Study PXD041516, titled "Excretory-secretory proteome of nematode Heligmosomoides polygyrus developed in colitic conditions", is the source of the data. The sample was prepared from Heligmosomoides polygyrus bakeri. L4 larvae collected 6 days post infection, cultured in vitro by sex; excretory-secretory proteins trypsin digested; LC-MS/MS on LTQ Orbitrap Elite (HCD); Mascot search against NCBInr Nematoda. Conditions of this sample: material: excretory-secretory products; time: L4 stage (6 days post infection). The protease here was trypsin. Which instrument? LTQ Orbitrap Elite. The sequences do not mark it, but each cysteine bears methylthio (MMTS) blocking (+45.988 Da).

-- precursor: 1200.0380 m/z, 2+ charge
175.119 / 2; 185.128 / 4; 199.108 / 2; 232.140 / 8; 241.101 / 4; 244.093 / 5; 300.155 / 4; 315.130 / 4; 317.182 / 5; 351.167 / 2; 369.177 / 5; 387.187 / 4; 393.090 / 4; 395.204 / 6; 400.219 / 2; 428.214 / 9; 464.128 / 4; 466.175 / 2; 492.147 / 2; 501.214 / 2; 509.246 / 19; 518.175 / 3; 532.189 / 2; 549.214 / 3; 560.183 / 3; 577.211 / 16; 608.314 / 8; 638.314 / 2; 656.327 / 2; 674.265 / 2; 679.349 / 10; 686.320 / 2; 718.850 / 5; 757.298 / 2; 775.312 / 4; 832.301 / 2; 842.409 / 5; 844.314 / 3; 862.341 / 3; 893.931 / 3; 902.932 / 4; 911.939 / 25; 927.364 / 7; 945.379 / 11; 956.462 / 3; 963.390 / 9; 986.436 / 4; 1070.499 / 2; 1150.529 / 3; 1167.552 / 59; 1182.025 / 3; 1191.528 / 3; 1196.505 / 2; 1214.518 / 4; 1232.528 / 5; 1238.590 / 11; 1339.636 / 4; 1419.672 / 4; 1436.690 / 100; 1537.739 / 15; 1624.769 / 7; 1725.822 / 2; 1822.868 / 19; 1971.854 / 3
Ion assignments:
- 175.119: y1
- 185.128: b2
- 199.108: internal PT
- 232.140: y2
- 244.093: internal DQ
- 300.155: b3
- 315.130: internal ADQ
- 387.187: internal PTST
- 393.090: internal DQC
- 395.204: y3
- 400.219: a4
- 428.214: b4
- 464.128: internal ADQC
- 509.246: y4
- 549.214: a5
- 560.183: b5-NH3
- 577.211: b5
- 608.314: y5
- 674.265: b6
- 679.349: y6
- 718.850: y13^2+
- 757.298: b7-H2O
- 775.312: b7
- 842.409: y7
- 862.341: b8
- 902.932: y17-H2O^2+
- 911.939: y17^2+
- 945.379: b9-H2O
- 956.462: y8
- 963.390: b9
- 986.436: y18^2+
- 1070.499: y9
- 1150.529: y10-NH3
- 1167.552: y10
- 1191.528: p-NH3^2+
- 1214.518: b12-H2O
- 1232.528: b12
- 1238.590: y11
- 1339.636: y12
- 1419.672: y13-NH3
- 1436.690: y13
- 1537.739: y14
- 1624.769: y15
- 1725.822: y16
- 1822.868: y17
- 1971.854: y18
Proposed peptide: LADQCPTSTPTAPNNYAVNYGR - 0.99
Error: -2.8 ppm | Backbone bonds with an ion: 20 of 21 | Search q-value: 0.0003 | From protein: Venom allergen/ancylostoma secreted protein-like 9 (G4XWX8) | Observed mass: 2398.061 Da